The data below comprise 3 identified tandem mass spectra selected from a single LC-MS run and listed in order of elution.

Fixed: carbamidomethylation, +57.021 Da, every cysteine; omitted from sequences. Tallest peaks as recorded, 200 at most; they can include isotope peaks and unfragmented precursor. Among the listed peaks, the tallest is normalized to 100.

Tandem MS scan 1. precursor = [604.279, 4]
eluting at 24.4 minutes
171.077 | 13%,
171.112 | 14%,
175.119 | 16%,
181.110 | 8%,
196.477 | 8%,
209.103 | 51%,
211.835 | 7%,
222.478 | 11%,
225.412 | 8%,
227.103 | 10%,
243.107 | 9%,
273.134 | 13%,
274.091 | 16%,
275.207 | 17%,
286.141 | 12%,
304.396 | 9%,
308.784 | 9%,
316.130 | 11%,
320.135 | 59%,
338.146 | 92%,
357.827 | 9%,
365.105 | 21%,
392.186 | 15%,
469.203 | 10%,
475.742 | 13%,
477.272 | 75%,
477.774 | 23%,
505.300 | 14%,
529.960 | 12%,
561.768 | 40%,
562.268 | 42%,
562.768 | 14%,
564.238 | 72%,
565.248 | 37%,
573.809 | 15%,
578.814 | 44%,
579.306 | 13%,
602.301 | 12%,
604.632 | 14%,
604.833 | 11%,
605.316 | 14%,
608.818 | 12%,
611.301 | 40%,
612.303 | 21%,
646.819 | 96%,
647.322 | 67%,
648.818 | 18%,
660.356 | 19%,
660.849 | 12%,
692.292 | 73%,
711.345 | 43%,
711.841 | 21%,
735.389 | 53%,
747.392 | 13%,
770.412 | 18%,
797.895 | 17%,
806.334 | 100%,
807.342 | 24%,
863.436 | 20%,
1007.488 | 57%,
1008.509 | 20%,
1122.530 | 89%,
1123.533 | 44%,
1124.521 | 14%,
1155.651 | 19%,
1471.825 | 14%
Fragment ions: AV internal at 171.112, a2+ at 181.110, b2+ at 209.103, EP internal at 227.103, QN internal at 243.107, y2+ at 275.207, AVD internal at 286.141, WE internal at 316.130, b3-H2O+ at 320.135, b3+ at 338.146, PEQN internal at 469.203, y8++ at 475.742, y4+ at 505.300, y10++ at 561.768, y10++ isotope at 562.268, y10++ 2nd isotope at 562.768, b5+ at 564.238, y11-H2O++ at 602.301, y11++ at 611.301, y12++ at 646.819, y12++ isotope at 647.322, b6+ at 692.292, y13++ at 711.345, y13++ isotope at 711.841, y6+ at 735.389, b7+ at 806.334, b7+ isotope at 807.342, y7+ at 863.436, y9+ at 1007.488, y10+ at 1122.530, y10+ isotope at 1123.533
Possible peptides:
1. HAEPEQNWEAVDGSQTETEKK with an M+1 precursor, good, 90%
Chemical formula: C101H153N29O40 | Matched intensity: 67% | Bonds covered: 15 of 20 | Neutral mass: 2413.087 Da (M+1 peak)

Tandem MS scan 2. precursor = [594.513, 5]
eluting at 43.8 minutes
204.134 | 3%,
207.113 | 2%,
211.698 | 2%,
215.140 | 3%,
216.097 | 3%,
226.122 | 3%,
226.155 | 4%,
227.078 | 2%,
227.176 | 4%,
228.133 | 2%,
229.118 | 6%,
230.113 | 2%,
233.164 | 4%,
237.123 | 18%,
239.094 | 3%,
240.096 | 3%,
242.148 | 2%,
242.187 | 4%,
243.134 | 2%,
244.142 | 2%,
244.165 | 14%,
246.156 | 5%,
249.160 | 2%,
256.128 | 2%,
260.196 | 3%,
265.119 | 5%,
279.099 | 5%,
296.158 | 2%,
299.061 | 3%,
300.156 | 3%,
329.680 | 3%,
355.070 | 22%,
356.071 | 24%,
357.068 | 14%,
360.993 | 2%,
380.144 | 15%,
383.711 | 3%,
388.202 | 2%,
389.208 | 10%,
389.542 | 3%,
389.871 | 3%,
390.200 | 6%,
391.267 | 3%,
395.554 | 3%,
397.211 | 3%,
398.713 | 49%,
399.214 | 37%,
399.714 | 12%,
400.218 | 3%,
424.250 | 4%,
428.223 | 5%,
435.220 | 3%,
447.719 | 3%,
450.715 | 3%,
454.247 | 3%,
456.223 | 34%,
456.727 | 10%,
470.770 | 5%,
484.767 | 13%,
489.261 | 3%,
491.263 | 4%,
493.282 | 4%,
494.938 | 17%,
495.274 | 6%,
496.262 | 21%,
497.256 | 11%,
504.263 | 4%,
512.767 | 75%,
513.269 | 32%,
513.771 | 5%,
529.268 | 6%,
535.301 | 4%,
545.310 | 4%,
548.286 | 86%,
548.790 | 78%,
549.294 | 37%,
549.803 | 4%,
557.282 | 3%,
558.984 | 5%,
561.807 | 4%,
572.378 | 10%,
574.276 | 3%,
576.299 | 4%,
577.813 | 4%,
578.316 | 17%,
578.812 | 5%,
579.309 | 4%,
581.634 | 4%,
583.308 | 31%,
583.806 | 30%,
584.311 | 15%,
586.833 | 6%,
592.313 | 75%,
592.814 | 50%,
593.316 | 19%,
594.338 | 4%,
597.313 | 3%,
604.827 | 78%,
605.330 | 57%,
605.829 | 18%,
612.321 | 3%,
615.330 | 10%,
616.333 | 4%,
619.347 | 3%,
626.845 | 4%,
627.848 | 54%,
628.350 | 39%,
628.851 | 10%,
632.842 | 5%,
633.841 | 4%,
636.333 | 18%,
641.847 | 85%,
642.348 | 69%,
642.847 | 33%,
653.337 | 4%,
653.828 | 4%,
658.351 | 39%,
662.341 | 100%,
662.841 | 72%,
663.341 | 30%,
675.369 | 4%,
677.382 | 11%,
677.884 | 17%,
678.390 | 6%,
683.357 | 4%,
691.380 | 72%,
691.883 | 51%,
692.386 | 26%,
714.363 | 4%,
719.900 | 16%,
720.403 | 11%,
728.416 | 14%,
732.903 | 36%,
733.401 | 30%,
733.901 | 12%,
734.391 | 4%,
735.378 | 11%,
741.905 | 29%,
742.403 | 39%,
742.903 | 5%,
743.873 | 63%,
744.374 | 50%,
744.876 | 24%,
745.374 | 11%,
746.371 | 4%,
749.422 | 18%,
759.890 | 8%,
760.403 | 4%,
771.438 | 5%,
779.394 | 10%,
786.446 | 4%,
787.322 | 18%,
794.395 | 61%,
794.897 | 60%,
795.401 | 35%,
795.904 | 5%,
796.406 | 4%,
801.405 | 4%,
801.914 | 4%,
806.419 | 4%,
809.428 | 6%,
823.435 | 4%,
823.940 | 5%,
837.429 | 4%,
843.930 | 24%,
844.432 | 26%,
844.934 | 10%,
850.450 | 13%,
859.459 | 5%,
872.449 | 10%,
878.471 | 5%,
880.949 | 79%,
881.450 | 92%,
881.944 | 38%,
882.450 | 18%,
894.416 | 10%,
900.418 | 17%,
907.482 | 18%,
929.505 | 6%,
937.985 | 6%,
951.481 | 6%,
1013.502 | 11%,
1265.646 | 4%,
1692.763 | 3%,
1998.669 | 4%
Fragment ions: QS internal at 216.097, DL internal at 229.118, TY-CO internal at 237.123, QI internal at 242.148, b6+++ at 243.134, a2+ at 244.142, TY internal at 265.119, YD internal at 279.099, DLA internal at 300.156, TYD internal at 380.144, y7-NH3++ at 390.200, y7++ at 398.713, y7++ isotope at 399.214, y7++ 2nd isotope at 399.714, y7++ 3rd isotope at 400.218, b7++ at 428.223, y8++ at 456.223, y8++ isotope at 456.727, b8++ at 484.767, b13+++ at 494.938, b13+++ isotope at 495.274, y4+ at 496.262, y9++ at 512.767, y9++ isotope at 513.269, y9++ 2nd isotope at 513.771, y10++ at 548.286, y10++ isotope at 548.790, y10++ 2nd isotope at 549.294, b10-H2O++ at 583.308, b10-H2O++ isotope at 583.806, b10-H2O++ 2nd isotope at 584.311, b10++ at 592.313, b10++ isotope at 592.814, b10++ 2nd isotope at 593.316, y11++ at 604.827, y11++ isotope at 605.330, y11++ 2nd isotope at 605.829, b11-H2O++ at 632.842, b11++ at 641.847, b11++ isotope at 642.348, b11++ 2nd isotope at 642.847, b5-NH3+ at 653.337, y12-NH3++ at 653.828, y12++ at 662.341, y12++ isotope at 662.841, y12++ 2nd isotope at 663.341, b12++ at 691.380, b12++ isotope at 691.883, b12++ 2nd isotope at 692.386, b13-H2O++ at 732.903, b13-H2O++ isotope at 733.401, b13-H2O++ 2nd isotope at 733.901, b13++ at 741.905, b13++ isotope at 742.403, b13++ 2nd isotope at 742.903, y13++ at 743.873, y13++ isotope at 744.374, y13++ 2nd isotope at 744.876, y13++ 3rd isotope at 745.374, y7-NH3+ at 779.394, y14++ at 794.395, y14++ isotope at 794.897, y14++ 2nd isotope at 795.401, y14++ 3rd isotope at 795.904, b14++ at 823.435, b14++ isotope at 823.940, b7-H2O+ at 837.429, y15++ at 843.930, y15++ isotope at 844.432, y15++ 2nd isotope at 844.934, b15++ at 880.949, b15++ isotope at 881.450, b15++ 2nd isotope at 881.944, b15++ 3rd isotope at 882.450, y8-NH3+ at 894.416
Possible peptides:
1. DRLREGQIQSVVTYDLALDSGRPHSR, firm, 99%
Chemical formula: C125H206N42O42 | Matched intensity: 74% | Bonds covered: 14 of 25 | Neutral mass: 2967.529 Da

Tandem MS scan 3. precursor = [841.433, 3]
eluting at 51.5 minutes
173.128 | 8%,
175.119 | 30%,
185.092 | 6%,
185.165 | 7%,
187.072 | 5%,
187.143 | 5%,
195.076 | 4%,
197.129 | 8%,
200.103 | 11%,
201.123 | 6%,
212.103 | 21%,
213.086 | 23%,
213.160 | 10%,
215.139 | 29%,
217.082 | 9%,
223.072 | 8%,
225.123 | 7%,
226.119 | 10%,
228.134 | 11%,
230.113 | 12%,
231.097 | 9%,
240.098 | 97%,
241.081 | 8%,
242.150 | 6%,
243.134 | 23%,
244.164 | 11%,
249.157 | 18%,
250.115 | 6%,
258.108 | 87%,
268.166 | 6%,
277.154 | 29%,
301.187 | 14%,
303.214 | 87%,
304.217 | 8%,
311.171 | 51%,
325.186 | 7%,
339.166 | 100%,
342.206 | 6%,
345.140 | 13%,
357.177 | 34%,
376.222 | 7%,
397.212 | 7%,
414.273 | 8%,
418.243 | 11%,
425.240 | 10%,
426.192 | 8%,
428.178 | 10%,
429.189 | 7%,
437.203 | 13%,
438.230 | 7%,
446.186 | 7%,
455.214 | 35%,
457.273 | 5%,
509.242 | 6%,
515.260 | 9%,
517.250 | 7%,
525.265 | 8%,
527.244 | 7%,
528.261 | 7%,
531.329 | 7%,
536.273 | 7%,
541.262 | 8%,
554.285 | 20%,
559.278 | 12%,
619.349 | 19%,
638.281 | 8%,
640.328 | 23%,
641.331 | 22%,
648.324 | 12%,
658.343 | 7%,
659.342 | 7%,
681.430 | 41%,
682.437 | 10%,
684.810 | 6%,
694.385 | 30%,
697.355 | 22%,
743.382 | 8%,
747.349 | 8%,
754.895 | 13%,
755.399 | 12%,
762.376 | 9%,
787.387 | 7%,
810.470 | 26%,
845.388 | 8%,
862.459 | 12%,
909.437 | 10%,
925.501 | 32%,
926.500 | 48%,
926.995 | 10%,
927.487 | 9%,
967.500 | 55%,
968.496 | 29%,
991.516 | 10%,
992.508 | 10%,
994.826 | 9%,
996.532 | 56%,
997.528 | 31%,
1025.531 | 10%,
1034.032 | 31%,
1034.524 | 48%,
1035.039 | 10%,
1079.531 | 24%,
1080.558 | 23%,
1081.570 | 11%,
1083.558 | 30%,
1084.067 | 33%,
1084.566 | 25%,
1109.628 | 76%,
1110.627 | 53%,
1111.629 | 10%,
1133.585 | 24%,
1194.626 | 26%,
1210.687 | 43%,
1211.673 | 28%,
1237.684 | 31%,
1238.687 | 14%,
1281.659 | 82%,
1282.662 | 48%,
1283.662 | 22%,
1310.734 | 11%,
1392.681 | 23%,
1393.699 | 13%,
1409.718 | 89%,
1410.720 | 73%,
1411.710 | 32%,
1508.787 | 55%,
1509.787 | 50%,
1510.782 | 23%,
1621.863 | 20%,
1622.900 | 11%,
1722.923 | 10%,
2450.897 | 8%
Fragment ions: y1+ at 175.119, LV-CO internal at 185.165, TL-CO internal at 187.143, TL-H2O internal at 197.129, LV internal at 213.160, TL internal at 215.139, SE internal at 217.082, QV internal at 228.134, a2+ at 230.113, b2-H2O+ at 240.098, b2-NH3+ at 241.081, LY-CO internal at 249.157, b2+ at 258.108, LY internal at 277.154, y2+ at 303.214, y2+ isotope at 304.217, b3-H2O+ at 339.166, SEQ internal at 345.140, b3+ at 357.177, y3+ at 418.243, b4-H2O+ at 438.230, SEQT internal at 446.186, b5-H2O+ at 525.265, y4+ at 531.329, y5+ at 694.385, y12++ at 754.895, y12++ isotope at 755.399, y7+ at 967.500, y7+ isotope at 968.496, y17-NH3++ at 1025.531, y17++ at 1034.032, y18++ at 1083.558, y18++ isotope at 1084.067, y18++ 2nd isotope at 1084.566, y9+ at 1194.626, y10+ at 1281.659, y10+ isotope at 1282.662, y10+ 2nd isotope at 1283.662, y11-NH3+ at 1392.681, y11+ at 1409.718, y11+ isotope at 1410.720, y12+ at 1508.787, y12+ isotope at 1509.787, y12+ 2nd isotope at 1510.782, y13+ at 1621.863, y14+ at 1722.923
Possible peptides:
1. EQVVSEQTLVQSNICLYIDKR, firm, 99%
Chemical formula: C108H180N30O37S | Matched intensity: 51% | Bonds covered: 15 of 20 | Neutral mass: 2521.277 Da

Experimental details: The origin of the sample is Homo sapiens. Extracellular vesicles isolated from macrophage culture supernatants, digested and analysed by LC-MS/MS on a Q Exactive. Recorded for this sample: material: extracellular vesicles from monocyte-derived macrophages. For digestion, trypsin was used. Fragmentation = HCD.